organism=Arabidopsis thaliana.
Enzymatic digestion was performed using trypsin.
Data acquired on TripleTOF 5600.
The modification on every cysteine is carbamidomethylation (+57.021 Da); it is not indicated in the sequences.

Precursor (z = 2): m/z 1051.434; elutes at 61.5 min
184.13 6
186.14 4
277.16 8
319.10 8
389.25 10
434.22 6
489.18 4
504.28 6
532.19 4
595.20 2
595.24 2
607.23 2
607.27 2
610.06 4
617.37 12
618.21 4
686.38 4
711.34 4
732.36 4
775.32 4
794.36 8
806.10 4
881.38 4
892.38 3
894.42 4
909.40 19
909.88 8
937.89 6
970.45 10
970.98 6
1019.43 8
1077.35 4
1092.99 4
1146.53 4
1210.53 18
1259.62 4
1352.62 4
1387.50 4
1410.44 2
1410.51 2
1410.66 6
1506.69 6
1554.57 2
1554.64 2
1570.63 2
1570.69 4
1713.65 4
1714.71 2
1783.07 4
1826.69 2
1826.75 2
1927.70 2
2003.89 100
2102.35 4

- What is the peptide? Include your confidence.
  AVGS(ph)HCSLSEM(ox)DDLDLTR (near certain)

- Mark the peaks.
  1210.53 y10+
617.37 y5+
389.25 y3+
794.36 b8-H3PO4+
1019.43 parent-CH4SO++
1506.69 y13-CH4SO+
434.22 b5-H3PO4+
504.28 y4+
937.89 y15++
1410.66 y12+
1570.69 y13+
1713.65 b15+
532.19 b5+
881.38 b9-H3PO4+
1146.53 y10-CH4SO+
1259.62 y11-CH4SO+
1387.50 b13-H3PO4+
1826.69 b16+